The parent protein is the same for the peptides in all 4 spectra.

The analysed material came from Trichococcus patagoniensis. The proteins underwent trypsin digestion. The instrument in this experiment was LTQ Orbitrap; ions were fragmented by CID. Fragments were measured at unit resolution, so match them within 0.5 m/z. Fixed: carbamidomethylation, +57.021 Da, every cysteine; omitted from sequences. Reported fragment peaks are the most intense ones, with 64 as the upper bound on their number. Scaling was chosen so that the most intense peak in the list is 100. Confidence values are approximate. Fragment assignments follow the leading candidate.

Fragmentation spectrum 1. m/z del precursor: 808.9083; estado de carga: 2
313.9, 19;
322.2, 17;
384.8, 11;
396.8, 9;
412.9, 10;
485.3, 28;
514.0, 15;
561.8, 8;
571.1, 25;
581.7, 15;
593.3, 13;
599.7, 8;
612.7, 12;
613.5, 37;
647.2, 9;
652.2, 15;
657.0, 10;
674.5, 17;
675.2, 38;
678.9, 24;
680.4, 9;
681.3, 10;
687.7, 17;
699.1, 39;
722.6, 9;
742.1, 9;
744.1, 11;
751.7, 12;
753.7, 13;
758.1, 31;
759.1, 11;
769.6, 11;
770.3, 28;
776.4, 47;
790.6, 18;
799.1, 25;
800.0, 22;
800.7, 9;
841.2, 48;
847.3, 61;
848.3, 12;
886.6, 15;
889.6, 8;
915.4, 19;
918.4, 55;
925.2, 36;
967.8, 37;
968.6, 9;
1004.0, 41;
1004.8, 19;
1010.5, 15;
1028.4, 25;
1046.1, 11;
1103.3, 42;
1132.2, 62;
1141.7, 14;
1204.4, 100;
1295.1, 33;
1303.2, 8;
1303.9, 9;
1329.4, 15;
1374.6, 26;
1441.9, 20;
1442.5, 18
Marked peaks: y2 +FR 322.2, y3 +Y 485.3, y4 +Q 613.5, y5 +Y 776.4, y6 +A 847.3, y7 +A 918.4, y9 +GQ 1103.3, y10 +T 1204.4, y11²⁺ +V 652.2, y12 +A 1374.6, y12²⁺ 687.7, b3 +IEA 313.9, b5 +VT 514.0, b6 +G 571.1, b7 +Q 699.1, b8 +A 770.3, b9 +A 841.2, b13 1442.5, y5-H2O 758.1, b7-H2O 681.3, y5-H2O isotope 759.1, y6 isotope 848.3
Best hit: IEAVTGQAAYQYFR (near certain, 99%)

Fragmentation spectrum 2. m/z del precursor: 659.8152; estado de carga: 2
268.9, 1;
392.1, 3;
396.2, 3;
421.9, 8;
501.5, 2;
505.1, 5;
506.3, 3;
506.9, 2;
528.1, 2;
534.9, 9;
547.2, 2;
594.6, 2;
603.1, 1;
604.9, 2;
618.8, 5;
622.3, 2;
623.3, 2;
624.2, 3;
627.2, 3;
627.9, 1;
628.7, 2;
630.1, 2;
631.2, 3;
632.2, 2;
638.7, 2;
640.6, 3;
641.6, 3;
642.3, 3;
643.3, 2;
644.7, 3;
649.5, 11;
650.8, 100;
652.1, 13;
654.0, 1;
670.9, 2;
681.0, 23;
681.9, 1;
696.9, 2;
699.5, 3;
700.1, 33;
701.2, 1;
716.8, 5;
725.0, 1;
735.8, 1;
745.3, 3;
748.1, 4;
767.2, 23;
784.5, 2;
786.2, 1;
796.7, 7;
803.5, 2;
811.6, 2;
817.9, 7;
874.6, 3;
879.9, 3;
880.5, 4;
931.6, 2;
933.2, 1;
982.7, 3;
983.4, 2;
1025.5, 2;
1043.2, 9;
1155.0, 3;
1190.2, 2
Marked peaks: y4 505.1, y5 +F 652.1, y6 +D 767.2, y7 +L 880.5, y8 +Y 1043.2, y8-H2O 1025.5, b3-NH3 421.9, b4-NH3 534.9, b7-NH3 983.4, parent-H2O²⁺ 650.8
Best hit: QM[+15.9949]YLDFWATK (near certain, 99%)

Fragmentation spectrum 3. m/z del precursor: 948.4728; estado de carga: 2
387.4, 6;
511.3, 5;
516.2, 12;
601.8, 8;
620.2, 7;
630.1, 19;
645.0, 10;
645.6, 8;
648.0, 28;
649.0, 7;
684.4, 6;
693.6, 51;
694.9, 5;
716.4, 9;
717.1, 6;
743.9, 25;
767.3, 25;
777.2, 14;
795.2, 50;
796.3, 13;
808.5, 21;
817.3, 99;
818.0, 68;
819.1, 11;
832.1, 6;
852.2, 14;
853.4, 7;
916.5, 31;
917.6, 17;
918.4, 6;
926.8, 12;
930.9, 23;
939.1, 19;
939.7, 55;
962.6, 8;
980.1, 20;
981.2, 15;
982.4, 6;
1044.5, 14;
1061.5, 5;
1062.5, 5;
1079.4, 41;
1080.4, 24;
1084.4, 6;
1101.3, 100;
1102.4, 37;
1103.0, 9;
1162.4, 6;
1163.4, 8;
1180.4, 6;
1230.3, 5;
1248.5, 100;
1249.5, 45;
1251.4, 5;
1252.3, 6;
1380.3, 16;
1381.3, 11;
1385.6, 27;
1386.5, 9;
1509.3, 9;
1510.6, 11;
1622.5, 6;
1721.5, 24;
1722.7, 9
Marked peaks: y4 516.2, y5 +E 645.0, y6 +A 716.4, y7 +T 817.3, y8 +V 916.5, y9 +Q 1044.5, y10 +G 1101.3, y11 +F 1248.5, y12 +H 1385.6, y12²⁺ 693.6, y13²⁺ +T 743.9, b4 511.3, b5 +H 648.0, b6 +F 795.2, b7 +G 852.2, b8 +Q 980.1, b9 +V 1079.4, b10 +T 1180.4, b11 +A 1251.4, b12 +E 1380.3, b13 +E 1509.3, b14 +L 1622.5, b15 +V 1721.5, y10-NH3 1084.4, y11-H2O 1230.3, y12-H2O²⁺ 684.4, y14-H2O²⁺ 808.5, b5-H2O 630.1, b6-H2O 777.2, b9-H2O 1061.5, b10-H2O 1162.4, b10-NH3 1163.4, a5 620.2, a6 767.3, parent-H2O²⁺ 939.7, b5 isotope 649.0, b6 isotope 796.3, y8 isotope 917.6, b8 isotope 981.2, b9 isotope 1080.4, y10 isotope 1102.4, y11 isotope 1249.5, b12 isotope 1381.3, y12 isotope 1386.5, b15 isotope 1722.7
Best hit: FDFTHFGQVTAEELVR (near certain, 99%)

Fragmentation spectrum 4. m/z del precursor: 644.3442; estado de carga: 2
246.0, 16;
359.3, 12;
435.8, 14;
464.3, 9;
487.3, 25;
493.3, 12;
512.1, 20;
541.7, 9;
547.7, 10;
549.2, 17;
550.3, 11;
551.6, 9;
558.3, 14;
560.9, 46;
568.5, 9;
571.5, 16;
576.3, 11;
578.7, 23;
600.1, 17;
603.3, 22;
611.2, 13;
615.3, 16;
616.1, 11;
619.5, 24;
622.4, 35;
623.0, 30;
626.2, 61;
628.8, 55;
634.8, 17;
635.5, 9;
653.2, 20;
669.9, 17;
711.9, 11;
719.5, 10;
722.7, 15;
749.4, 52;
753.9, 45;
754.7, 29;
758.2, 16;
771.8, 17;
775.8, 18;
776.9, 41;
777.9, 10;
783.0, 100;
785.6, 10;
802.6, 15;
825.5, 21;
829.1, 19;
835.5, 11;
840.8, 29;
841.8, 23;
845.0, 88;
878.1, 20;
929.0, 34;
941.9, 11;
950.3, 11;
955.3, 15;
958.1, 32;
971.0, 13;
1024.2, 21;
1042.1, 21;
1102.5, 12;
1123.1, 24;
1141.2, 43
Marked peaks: y2 +VK 246.0, y7 758.2, y8 +S 845.0, y9 +L 958.1, b9 929.0, b10 +L 1042.1, b11 +V 1141.2, b7-H2O 711.9, b8-H2O 783.0, b10-H2O 1024.2
Best hit: EAELSEAAQLVK (near certain, 99%)

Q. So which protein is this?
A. Alanine--tRNA ligase (alaS, A0A2T5IR94).

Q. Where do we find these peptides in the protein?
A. QMYLDFWATK (11-20), FDFTHFGQVTAEELVR (601-616), IEAVTGQAAYQYFR (700-713), EAELSEAAQLVK (716-727).

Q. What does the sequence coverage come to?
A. 6%, that is 52 of 883 residues.